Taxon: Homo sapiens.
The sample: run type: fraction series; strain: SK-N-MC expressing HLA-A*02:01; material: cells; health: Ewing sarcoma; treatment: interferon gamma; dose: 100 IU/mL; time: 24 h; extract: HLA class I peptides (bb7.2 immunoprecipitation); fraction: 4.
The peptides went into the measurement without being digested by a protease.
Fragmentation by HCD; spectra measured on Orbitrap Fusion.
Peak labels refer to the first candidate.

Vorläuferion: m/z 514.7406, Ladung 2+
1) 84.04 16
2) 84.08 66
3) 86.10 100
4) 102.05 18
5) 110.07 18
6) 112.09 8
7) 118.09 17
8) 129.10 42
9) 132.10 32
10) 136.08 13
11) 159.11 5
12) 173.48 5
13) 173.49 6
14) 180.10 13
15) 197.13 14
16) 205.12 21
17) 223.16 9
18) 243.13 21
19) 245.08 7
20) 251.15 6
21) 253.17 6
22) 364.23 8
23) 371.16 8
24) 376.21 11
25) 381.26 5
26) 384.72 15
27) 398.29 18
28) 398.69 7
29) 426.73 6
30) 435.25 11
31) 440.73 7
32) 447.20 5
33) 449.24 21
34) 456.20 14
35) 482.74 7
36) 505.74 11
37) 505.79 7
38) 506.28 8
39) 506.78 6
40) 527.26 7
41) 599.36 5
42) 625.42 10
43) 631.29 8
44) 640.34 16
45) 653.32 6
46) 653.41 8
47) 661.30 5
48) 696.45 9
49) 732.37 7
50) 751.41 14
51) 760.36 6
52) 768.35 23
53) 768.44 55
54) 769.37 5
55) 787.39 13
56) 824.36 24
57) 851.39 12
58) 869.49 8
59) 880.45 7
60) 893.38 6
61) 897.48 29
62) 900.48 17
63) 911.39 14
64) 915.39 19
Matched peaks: {"118.09": "y1 +V", "205.12": "y2 +S", "653.32": "y5 +REY", "768.35": "y6 +D", "915.39": "y7 +M(ox)", "661.30": "b5", "824.36": "b6 +Y", "911.39": "b7 +S", "456.20": "b7^2", "851.39": "y7-64", "197.13": "b2-64", "760.36": "b6-64", "893.38": "b7-18", "447.20": "b7-18^2", "482.74": "precursor-64^2", "505.74": "precursor-18^2", "84.04": "imm E-18", "86.10": "imm L/I", "102.05": "imm E", "112.09": "imm R-17", "136.08": "imm Y"}
Possible sequences: {"IM(ox)DREYSV": "confident, 99%"}
Modified residues: oxidation on M2
Calculated mass: 1027.4644 Da
Precursor mass error: +2.1 ppm
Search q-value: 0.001
Neutral mass: 1027.467 Da
Order not shown by the fragments: R4-E5
Probably mixed in: KLRPSADEL (2+, m/z 514.79): y1 132.10, b3 398.29, y6 631.29, b6 653.41, b7 768.44, y7 787.39, b8 897.48, y8 900.48